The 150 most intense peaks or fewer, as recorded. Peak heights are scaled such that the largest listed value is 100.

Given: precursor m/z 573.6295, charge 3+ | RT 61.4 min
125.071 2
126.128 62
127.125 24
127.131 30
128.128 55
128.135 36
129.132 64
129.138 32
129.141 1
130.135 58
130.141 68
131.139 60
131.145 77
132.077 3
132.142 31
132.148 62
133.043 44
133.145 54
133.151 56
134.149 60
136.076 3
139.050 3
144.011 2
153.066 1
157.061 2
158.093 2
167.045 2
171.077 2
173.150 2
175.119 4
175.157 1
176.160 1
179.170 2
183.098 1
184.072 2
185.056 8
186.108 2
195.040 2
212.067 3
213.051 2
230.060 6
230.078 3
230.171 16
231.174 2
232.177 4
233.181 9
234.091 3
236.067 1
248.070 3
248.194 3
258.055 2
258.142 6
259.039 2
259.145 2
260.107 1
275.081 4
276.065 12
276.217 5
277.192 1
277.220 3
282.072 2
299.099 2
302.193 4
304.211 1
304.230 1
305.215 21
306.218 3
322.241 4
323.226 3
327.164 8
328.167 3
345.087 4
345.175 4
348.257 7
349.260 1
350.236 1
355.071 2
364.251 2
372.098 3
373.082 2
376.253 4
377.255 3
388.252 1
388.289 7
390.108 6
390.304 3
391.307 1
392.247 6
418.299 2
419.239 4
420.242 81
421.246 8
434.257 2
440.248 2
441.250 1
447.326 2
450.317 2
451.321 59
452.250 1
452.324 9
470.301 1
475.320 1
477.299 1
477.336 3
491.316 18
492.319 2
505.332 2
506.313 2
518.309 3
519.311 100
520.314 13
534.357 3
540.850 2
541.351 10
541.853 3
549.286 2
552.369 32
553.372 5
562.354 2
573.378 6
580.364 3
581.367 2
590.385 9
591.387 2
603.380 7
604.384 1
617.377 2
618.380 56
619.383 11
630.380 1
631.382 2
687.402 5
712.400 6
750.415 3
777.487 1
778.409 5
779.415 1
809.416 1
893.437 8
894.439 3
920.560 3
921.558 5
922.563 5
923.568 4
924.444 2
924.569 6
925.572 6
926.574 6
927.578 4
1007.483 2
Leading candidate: (tmtpro)-DVVC(cam)DNC(cam)TK(tmtpro)
Posterior probability: 0.99
Precursor mass error: +2.5 ppm
Cleavages seen: 8 of 8
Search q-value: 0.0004
Protein match: Ubiquitin carboxyl-terminal hydrolase 30 (Usp30, D3ZPG5)
Protein positions: 281-289
Observed mass: 1717.867 Da
Stretches of unproven order: none
Assigned peaks:
519.311 b2
420.242 b1
131.145 tag reporter
130.141 tag reporter
129.132 tag reporter
126.128 tag reporter
132.148 tag reporter
131.139 tag reporter
134.149 tag reporter
451.321 y1
130.135 tag reporter
618.380 b3
133.151 tag reporter
128.128 tag reporter
133.145 tag reporter
133.043 imm C(cam)
128.135 tag reporter
129.138 tag reporter
552.369 y2
132.142 tag reporter
127.131 tag reporter
127.125 tag reporter
305.215 cleaved tag
491.316 a2
520.314 b2 13C
276.065 int C(cam)D
619.383 b3 13C
452.324 y1 13C
590.385 a3
421.246 b1 13C
893.437 b5
392.247 a1
712.400 y3
390.108 int C(cam)DN
553.372 y2 13C
778.409 b4
275.081 int NC(cam)
230.078 int DN
248.070 int C(cam)D-CO
750.415 a4
534.357 y2-H2O
894.439 b5 13C
306.218 cleaved tag 13C
591.387 a3 13C
492.319 a2 13C
1007.483 b6
924.444 y5-NH3
809.416 y4-NH3
260.107 int VC(cam)
129.141 tag reporter
779.415 b4 13C

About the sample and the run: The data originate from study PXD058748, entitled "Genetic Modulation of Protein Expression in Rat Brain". The sample derives from Rattus norvegicus. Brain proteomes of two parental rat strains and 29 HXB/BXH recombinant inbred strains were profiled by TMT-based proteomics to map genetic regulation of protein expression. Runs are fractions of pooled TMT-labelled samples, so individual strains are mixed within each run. Sample conditions: material: whole brain. Enzyme used for proteolysis: trypsin. Spectra were recorded on Orbitrap Fusion using HCD fragmentation.